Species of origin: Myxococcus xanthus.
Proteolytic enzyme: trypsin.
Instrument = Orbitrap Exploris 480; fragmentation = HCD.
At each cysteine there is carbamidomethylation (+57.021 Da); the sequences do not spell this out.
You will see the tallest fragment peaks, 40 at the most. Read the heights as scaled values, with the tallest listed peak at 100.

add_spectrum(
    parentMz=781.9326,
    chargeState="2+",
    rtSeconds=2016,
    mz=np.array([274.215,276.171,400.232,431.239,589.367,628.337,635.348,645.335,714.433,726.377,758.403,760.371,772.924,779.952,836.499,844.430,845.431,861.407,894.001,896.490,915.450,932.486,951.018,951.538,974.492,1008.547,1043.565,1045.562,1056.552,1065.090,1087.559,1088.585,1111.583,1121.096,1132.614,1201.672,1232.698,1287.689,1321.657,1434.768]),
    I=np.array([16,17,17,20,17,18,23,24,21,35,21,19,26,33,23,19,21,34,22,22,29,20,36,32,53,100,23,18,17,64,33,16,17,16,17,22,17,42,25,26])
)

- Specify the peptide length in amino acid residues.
  Peptide length = 13 residues.

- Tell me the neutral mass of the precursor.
  By the relation M = (m/z − 1.00728) × 2, M is 1561.851 Da.

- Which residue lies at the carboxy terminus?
  K = lysine.

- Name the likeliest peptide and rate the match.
  KFSLILTDVDHFK (very strong, 99%)

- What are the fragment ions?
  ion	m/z
b2	276.171
y3	431.239
b5	589.367
b11++	635.348
y5	645.335
y6	760.371
p-H2O++	772.924
y7	861.407
y8	974.492
y9	1087.559
b10	1132.614
y11	1287.689
y12	1434.768

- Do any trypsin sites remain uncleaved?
  The count is 1, after K1.

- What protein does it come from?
  diguanylate cyclase (HNV28_36875, A0A7Y4IR32), residues 576 to 588.

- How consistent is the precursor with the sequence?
  With a calculated m/z of 781.9325, the error comes to +0.1 ppm.

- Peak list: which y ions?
  y3, y5, y6, y7, y8, y9, y11 and y12.